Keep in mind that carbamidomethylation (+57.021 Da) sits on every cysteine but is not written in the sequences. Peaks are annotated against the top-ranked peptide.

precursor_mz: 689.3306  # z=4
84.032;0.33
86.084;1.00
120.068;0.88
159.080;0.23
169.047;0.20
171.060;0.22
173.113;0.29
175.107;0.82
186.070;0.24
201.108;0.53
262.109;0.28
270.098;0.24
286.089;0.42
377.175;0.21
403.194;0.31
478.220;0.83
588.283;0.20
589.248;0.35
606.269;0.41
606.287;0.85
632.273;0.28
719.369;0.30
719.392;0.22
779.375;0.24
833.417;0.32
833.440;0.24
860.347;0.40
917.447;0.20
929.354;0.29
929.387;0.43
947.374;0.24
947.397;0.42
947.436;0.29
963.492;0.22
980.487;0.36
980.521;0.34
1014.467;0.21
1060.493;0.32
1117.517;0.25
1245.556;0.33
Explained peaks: y5 (606.287), y4 (478.220), b8 (860.347), y8 (980.487), y5-NH3 (589.248), b12 (1245.556), y7 (833.417), y6 (719.369), b9-H2O (929.354), b9 (947.374), y3 (377.175), y5-H2O (588.283)
Rank 1: N(deam)GSEDRAESIGQLSTDIFNIQTSDR 80%; alternatively other 20%

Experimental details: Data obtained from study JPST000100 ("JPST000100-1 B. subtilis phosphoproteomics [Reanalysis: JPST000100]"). Species of origin: Bacillus subtilis. Sample details: extract: phosphopeptide enrichment. Digestion enzyme: trypsin. Measurements were performed with TripleTOF 5600 as the instrument.